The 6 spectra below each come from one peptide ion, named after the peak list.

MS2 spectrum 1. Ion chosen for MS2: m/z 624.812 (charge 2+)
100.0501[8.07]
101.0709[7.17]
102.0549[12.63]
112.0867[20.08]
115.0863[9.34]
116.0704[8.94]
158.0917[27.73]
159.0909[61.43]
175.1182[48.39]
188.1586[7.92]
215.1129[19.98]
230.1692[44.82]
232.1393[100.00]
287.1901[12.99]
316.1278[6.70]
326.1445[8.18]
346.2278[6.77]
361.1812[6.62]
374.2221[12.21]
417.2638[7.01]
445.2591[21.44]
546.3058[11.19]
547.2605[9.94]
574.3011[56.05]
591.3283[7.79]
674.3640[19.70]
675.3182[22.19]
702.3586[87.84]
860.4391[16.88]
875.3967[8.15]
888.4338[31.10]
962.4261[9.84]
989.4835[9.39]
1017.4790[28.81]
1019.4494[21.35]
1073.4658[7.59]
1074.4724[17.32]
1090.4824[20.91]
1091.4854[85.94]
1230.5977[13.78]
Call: [+229.1629]-GSAEQWEGR
ID confidence: near certain, 99%
Alternatives: none in contention
Modifications: a TMT 6/10/11-plex tag on the N-terminus
Molecular formula: C50[13C]4H82N15[15N]O18
Share of listed intensity explained: 77%
Cleavages seen: 8 of 8
Organism: Nematostella vectensis
Precursor neutral mass: 1247.609 Da
Residues the ladder does not order: none
Peaks accounted for: imm Q 101.07, imm E 102.05, imm R-NH3 112.09, y(1)-NH3 158.09, imm W 159.09, y(1) 175.12, y(2)-NH3 215.11, cleaved tag 230.17, y(2) 232.14, b(1) 287.19, int WE 316.13, a(2) 346.23, y(3) 361.18, b(2) 374.22, a(3) 417.26, b(3) 445.26, a(4) 546.31, y(4) 547.26, b(4) 574.30, a(5) 674.36, y(5) 675.32, b(5) 702.36, a(6) 860.44, y(7) 875.40, b(6) 888.43, y(8) 962.43, a(7) 989.48, b(7) 1017.48

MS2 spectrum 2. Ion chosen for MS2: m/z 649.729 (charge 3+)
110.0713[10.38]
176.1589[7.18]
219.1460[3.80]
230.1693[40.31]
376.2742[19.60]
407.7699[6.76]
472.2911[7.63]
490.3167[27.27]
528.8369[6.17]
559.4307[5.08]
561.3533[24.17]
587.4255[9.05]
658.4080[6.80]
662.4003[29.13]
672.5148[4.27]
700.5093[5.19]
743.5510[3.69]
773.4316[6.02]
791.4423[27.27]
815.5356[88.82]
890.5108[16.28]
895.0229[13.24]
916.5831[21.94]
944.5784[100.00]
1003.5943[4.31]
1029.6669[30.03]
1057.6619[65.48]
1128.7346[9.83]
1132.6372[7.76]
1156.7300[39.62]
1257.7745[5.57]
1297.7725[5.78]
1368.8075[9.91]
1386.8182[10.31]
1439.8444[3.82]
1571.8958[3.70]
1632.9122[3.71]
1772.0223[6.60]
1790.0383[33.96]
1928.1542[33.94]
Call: [+229.1629]-K[+229.1629]LDEIVETANK[+229.1629]
ID confidence: near certain, 99%
Alternatives: none in contention
Modifications: a TMT 6/10/11-plex tag on the N-terminus, a TMT 6/10/11-plex tag on K1 and a TMT 6/10/11-plex tag on K11
Molecular formula: C78[13C]12H154N17[15N]3O26
Share of listed intensity explained: 80%
Cleavages seen: 10 of 10
Organism: Nematostella vectensis
Precursor neutral mass: 1946.165 Da
Residues the ladder does not order: none
Peaks accounted for: cleaved tag 230.17, y(1) 376.27, y(2) 490.32, a(1) 559.43, y(3) 561.35, b(1) 587.43, y(4) 662.40, a(2) 672.51, b(2) 700.51, y(5)-H2O 773.43, y(5) 791.44, b(3) 815.54, y(6) 890.51, a(4) 916.58, b(4) 944.58, y(7) 1003.59, a(5) 1029.67, b(5) 1057.66, a(6) 1128.73, y(8) 1132.64, b(6) 1156.73, b(8)-H2O 1368.81, b(8) 1386.82, b(9)-H2O 1439.84, b(10) 1571.90

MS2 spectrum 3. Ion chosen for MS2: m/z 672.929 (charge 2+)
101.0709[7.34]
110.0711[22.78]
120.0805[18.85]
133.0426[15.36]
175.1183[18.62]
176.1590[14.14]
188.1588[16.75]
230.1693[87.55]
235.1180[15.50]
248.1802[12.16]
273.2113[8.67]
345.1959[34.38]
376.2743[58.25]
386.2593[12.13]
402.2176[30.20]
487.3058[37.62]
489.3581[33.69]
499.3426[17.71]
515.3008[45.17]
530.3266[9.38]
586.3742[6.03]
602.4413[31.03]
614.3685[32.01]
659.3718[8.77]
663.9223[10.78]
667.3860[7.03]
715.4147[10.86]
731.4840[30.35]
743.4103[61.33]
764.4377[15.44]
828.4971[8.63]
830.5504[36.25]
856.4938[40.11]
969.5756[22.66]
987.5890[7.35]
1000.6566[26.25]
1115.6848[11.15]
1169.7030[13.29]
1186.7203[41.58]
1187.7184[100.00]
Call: [+229.1629]-DGIVELLK[+229.1629]
ID confidence: near certain, 99%
Alternatives: none in contention
Modifications: a TMT 6/10/11-plex tag on the N-terminus and a TMT 6/10/11-plex tag on K8
Molecular formula: C56[13C]8H111N11[15N]2O17
Share of listed intensity explained: 62%
Cleavages seen: 7 of 7
Organism: Nematostella vectensis
Precursor neutral mass: 1343.843 Da
Residues the ladder does not order: none
Peaks accounted for: cleaved tag 230.17, b(1) 345.20, y(1) 376.27, b(2) 402.22, a(3) 487.31, y(2) 489.36, b(3) 515.30, a(4) 586.37, y(3) 602.44, b(4) 614.37, p-H2O^2 663.92, a(5) 715.41, y(4) 731.48, b(5) 743.41, a(6) 828.50, y(5) 830.55, b(6) 856.49, b(7) 969.58, y(7) 1000.66

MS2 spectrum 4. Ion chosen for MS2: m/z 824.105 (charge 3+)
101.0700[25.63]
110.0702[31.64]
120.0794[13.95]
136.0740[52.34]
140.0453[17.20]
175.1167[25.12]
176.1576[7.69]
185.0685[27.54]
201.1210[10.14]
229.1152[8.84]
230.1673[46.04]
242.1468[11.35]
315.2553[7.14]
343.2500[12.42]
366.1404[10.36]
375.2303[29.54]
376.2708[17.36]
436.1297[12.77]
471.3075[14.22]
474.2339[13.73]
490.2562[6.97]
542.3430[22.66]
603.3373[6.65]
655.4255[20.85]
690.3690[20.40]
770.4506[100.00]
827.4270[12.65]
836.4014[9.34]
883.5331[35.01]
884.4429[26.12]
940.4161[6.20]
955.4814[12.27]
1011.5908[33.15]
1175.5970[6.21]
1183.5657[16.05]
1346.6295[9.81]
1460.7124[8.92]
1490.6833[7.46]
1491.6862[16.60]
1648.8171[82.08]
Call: [+229.1629]-IQALDIQLYNNAGHSLDLSR
ID confidence: near certain, 99%
Alternatives: none in contention
Modifications: a TMT 6/10/11-plex tag on the N-terminus
Molecular formula: C105[13C]4H177N30[15N]O34
Share of listed intensity explained: 70%
Cleavages seen: 17 of 19
Organism: Nematostella vectensis
Precursor neutral mass: 2469.293 Da
Residues the ladder does not order: L18-S19
Peaks accounted for: imm Q 101.07, imm H 110.07, imm Y 136.07, y(1) 175.12, int SL 201.12, int LD 229.12, cleaved tag 230.17, int IQ 242.15, a(1) 315.26, b(1) 343.25, y(3) 375.23, b(2) 471.31, y(4) 490.26, b(3) 542.34, y(5) 603.34, b(4) 655.43, y(6) 690.37, b(5) 770.45, y(7) 827.43, b(6) 883.53, y(8) 884.44, y(9) 955.48, b(7) 1011.59, y(11) 1183.57, y(12) 1346.63

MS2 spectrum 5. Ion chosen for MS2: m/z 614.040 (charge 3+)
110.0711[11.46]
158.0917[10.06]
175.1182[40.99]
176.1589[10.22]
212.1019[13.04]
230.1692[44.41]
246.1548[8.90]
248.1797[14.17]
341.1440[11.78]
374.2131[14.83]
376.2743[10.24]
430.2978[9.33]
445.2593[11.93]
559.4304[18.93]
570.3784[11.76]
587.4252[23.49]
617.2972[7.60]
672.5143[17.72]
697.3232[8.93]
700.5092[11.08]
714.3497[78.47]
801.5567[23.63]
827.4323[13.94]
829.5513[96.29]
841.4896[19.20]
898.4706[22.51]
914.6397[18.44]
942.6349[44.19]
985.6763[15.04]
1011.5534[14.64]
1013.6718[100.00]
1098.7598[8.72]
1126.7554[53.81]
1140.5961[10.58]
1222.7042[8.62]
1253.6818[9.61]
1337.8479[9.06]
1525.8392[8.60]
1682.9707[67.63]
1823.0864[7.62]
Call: [+229.1629]-K[+229.1629]IEIALPNEQAR
ID confidence: near certain, 99%
Alternatives: none in contention
Modifications: a TMT 6/10/11-plex tag on the N-terminus and a TMT 6/10/11-plex tag on K1
Molecular formula: C76[13C]8H144N20[15N]2O23
Share of listed intensity explained: 80%
Cleavages seen: 11 of 11
Organism: Nematostella vectensis
Precursor neutral mass: 1839.098 Da
Residues the ladder does not order: none
Peaks accounted for: y(1)-NH3 158.09, y(1) 175.12, int PN 212.10, cleaved tag 230.17, y(2) 246.15, int PNE 341.14, y(3) 374.21, a(1) 559.43, b(1) 587.43, y(5) 617.30, a(2) 672.51, y(6)-NH3 697.32, b(2) 700.51, y(6) 714.35, a(3) 801.56, y(7) 827.43, b(3) 829.55, y(8) 898.47, a(4) 914.64, b(4) 942.63, a(5) 985.68, y(9) 1011.55, b(5) 1013.67, a(6) 1098.76, b(6) 1126.76, y(10) 1140.60, y(11) 1253.68, b(8) 1337.85

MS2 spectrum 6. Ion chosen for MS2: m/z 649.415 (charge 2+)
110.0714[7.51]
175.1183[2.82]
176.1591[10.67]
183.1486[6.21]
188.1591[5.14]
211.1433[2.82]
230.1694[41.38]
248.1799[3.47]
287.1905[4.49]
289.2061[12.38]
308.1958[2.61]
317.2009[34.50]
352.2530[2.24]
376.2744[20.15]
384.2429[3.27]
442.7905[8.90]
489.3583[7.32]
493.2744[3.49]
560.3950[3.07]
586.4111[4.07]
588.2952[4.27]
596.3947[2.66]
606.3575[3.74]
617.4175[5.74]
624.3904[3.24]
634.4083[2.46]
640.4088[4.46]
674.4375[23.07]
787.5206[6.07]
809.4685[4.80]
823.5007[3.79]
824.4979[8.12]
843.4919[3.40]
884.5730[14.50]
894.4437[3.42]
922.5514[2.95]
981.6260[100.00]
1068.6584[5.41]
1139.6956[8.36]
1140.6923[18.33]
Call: [+229.1629]-SPPIGGAIK[+229.1629]
ID confidence: near certain, 99%
Alternatives: none in contention
Modifications: a TMT 6/10/11-plex tag on the N-terminus and a TMT 6/10/11-plex tag on K9
Molecular formula: C54[13C]8H106N12[15N]2O15
Share of listed intensity explained: 75%
Cleavages seen: 8 of 8
Organism: Nematostella vectensis
Precursor neutral mass: 1296.815 Da
Residues the ladder does not order: none
Peaks accounted for: int PI-CO 183.15, int PI 211.14, cleaved tag 230.17, a(1) 289.21, int PPI 308.20, b(1) 317.20, y(1) 376.27, y(7)^2 442.79, y(2) 489.36, int PPIGGA 493.27, y(3) 560.40, a(4) 596.39, y(4) 617.42, b(4) 624.39, p-H2O^2 640.41, y(5) 674.44, y(6) 787.52, b(7) 809.47, y(7) 884.57, b(8) 922.55, y(8) 981.63

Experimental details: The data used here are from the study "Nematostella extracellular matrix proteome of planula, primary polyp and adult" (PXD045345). This one is from Nematostella vectensis. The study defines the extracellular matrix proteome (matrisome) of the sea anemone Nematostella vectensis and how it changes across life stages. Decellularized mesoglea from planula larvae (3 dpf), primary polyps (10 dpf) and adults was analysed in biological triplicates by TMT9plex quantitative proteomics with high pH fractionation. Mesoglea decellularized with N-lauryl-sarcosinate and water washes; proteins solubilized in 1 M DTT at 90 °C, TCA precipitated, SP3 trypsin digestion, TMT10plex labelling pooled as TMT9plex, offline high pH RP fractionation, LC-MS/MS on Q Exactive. Protein digestion was performed with trypsin. Measurements were performed with Q Exactive as the instrument.